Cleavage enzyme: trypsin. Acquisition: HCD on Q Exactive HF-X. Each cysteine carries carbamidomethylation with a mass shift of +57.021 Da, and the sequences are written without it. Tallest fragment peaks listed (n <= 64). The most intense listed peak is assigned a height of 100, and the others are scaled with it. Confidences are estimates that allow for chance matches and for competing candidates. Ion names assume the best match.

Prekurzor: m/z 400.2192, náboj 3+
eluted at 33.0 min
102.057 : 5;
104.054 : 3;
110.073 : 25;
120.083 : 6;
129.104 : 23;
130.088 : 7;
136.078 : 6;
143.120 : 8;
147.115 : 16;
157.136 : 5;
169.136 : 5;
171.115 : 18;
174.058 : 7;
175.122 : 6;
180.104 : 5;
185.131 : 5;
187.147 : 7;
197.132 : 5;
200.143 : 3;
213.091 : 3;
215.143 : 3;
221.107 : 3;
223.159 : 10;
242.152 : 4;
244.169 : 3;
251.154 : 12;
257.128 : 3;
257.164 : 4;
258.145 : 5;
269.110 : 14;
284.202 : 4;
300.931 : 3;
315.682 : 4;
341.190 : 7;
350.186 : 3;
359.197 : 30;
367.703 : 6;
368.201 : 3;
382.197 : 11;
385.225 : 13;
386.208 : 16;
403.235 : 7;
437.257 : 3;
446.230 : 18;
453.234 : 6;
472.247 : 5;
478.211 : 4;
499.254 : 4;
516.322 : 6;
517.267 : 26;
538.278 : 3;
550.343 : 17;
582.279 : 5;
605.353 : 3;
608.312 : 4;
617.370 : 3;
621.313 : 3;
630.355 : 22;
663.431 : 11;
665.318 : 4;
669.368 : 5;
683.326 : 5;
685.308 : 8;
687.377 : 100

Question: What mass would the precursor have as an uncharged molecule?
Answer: Evaluating 3 × (m/z − 1.00728) gives 1197.636 Da.

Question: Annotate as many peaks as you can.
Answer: y1 +K (147.115); y3 +QQ (403.235); y4 +I (516.322); y5 +T (617.370); b2 +MH (269.110); b3 +L (382.197); b4 +A (453.234); b5 +E (582.279); b6 +T (683.326); y1-H2O (129.104); y1-NH3 (130.088); y2-H2O (257.164); y2-NH3 (258.145); y3-H2O (385.225); y3-NH3 (386.208); b6-H2O (665.318); ETIQ internal (472.247); imm(E) (102.057); imm(M) (104.054); imm(H) (110.073)

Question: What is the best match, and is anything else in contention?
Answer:
#1 MHLAETIQQK, probability 0.99
Likely also present: IGLASPDK (2+), giving b2 (171.115); b3 (284.202); y3 (359.197); y4 (446.230); y5 (517.267); y6 (630.355); y7 (687.377)